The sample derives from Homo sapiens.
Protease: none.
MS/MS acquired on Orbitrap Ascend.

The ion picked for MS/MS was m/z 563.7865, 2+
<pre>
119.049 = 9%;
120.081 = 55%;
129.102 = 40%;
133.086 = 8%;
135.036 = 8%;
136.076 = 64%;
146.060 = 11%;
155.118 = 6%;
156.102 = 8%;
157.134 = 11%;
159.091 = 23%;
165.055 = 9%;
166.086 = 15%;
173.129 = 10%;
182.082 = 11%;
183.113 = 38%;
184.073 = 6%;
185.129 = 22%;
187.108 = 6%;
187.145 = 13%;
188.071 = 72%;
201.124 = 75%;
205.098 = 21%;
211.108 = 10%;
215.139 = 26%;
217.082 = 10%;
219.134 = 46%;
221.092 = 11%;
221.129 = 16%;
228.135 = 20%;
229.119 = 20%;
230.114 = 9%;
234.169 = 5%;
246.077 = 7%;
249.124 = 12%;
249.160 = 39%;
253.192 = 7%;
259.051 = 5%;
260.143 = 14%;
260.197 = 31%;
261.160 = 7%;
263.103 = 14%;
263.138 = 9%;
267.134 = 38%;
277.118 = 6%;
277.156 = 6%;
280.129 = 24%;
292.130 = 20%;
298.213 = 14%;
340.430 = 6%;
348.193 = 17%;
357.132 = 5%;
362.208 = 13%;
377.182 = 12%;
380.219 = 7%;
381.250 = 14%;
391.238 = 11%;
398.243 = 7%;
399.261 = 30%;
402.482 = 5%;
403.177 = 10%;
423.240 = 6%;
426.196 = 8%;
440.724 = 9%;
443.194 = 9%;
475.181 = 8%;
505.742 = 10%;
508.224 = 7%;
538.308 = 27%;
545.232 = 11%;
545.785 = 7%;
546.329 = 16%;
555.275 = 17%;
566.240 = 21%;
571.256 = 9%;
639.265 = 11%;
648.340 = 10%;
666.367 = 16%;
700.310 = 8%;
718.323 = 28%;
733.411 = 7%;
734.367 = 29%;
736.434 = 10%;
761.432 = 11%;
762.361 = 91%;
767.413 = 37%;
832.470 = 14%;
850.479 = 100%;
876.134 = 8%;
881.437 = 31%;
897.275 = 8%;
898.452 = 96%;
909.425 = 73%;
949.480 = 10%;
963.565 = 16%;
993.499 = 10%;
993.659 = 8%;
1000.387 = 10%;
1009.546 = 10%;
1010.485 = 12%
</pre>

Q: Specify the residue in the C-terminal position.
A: L/I (leucine or isoleucine).

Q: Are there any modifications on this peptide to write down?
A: Nope.

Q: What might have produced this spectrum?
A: EVMTQFMKI
Confidence: 99%

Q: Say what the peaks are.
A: 260.197 -> y2 +KI, 391.238 -> y3 +M, 538.308 -> y4 +F, 666.367 -> y5 +Q, 767.413 -> y6 +T, 898.452 -> y7 +M, 229.119 -> b2 +EV, 881.437 -> y7-NH3, 440.724 -> y7-H2O^2, 211.108 -> b2-H2O, 443.194 -> b4-H2O, 571.256 -> b5-H2O, 718.323 -> b6-H2O, 201.124 -> a2, 555.275 -> precursor-NH3^2, 377.182 -> internal TQF, 508.224 -> internal MTQF, 120.081 -> F immonium